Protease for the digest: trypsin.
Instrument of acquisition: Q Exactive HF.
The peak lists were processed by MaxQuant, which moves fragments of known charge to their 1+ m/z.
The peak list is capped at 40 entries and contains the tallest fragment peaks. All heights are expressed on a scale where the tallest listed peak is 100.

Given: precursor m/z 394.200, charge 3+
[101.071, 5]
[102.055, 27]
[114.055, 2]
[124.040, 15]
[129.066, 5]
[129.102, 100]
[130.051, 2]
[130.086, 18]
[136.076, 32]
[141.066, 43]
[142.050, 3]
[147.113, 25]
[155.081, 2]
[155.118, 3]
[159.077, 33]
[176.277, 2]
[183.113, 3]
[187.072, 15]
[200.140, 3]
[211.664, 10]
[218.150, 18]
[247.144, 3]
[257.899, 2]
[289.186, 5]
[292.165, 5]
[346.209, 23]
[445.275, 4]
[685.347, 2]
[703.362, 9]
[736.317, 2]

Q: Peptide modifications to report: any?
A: No modification to report.

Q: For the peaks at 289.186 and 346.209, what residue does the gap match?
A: Measured gap 57.023 versus residue mass 57.021: a match to glycine (G).

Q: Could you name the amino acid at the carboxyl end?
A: K, lysine.

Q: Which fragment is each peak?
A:
  147.113 y1 +K
  218.150 y2 +A
  289.186 y3 +A
  346.209 y4 +G
  445.275 y5 +V
  703.362 y7 +EE
  187.072 b2 +GE
  736.317 b6
  129.102 y1-H2O
  130.086 y1-NH3
  200.140 y2-H2O
  685.347 y7-H2O
  159.077 a2
  101.071 internal GA-CO
  129.066 internal GA
  292.165 internal YK
  102.055 imm(E)
  136.076 imm(Y)

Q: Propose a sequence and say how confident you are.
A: GEYKEEVGAAK (prob. 0.99)